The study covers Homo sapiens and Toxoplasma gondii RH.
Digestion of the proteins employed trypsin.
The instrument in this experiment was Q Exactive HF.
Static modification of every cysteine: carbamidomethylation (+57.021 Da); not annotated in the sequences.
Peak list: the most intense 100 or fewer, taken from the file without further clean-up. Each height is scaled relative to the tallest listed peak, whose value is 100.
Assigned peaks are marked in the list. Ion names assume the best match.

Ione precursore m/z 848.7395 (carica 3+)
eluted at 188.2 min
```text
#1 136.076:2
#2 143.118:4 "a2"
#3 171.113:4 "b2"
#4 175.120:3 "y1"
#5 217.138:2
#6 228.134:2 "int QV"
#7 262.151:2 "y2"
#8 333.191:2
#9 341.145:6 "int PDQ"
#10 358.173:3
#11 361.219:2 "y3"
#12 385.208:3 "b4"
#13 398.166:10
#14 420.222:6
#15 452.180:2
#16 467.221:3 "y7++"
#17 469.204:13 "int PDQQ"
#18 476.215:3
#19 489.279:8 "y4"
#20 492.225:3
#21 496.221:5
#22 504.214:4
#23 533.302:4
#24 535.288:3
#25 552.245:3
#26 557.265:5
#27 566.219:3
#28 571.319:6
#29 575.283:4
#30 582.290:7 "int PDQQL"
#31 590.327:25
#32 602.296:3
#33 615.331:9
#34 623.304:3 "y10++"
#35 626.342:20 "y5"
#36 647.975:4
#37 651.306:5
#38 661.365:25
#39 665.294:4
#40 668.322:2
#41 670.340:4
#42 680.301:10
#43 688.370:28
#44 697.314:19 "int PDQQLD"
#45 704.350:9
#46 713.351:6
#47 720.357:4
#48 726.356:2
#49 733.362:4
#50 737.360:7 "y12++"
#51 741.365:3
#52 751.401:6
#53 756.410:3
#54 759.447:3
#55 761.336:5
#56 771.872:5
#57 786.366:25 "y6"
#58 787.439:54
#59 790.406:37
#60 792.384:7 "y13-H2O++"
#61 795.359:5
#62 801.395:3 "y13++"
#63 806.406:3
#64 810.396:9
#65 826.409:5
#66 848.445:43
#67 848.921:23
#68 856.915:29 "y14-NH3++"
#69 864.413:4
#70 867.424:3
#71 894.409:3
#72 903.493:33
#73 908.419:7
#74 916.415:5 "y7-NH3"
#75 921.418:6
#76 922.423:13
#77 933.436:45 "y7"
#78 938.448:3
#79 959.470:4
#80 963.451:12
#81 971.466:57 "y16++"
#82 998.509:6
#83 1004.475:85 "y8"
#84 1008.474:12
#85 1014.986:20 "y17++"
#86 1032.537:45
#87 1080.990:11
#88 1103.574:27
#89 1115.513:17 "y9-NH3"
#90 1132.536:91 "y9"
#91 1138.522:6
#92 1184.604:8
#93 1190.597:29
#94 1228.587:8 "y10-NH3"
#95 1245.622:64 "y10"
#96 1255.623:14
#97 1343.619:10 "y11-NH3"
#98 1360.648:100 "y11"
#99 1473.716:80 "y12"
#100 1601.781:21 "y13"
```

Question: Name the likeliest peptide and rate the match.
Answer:
* GLVDMSPDQQLDIQAFCHQVSR (99%)
Another precursor seems to contribute: VPYSQIVPNADATSAELEAGISSAR, 3+, precursor 849.43. Ions: y3 333.191, y4 420.222, y5 533.302, b5 575.283, y6 590.327, y7 661.365, b6 688.370, b7 787.439, y8 790.406, y9 903.493, y10 1032.537, y11 1103.574, y12 1190.597